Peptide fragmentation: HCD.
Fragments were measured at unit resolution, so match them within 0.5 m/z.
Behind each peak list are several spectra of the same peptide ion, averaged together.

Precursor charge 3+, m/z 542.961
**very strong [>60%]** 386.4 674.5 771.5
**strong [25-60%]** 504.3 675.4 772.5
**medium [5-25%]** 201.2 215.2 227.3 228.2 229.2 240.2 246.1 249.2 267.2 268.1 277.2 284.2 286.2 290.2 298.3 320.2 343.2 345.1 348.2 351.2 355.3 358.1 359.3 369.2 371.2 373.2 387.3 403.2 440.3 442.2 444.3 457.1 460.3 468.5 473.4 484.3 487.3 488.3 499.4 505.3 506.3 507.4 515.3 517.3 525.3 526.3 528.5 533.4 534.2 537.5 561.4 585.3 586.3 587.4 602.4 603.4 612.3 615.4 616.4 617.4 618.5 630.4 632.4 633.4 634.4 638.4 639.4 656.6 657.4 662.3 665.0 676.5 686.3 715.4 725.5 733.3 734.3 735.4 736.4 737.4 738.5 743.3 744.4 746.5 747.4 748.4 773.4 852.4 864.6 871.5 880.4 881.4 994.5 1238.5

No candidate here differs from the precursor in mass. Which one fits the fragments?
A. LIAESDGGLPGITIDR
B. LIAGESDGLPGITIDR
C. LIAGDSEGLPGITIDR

Option: B; peptide: LIAGESDGLPGITIDR. Matched fragment ions of the b and y series: 13 for A, 15 for B and 13 for C.

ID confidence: 99%
Annotated peaks:
386.4,y7^2
771.5,y7
674.5,y6
772.5,y7 iso1
504.3,y4
675.4,y6 iso1
617.4,y5
505.3,y4 iso1
227.3,b2
743.3,b8
487.3,y4-17
403.2,y3
298.3,b3
618.5,y5 iso1
355.3,b4
290.2,y2
484.3,b5
686.3,b7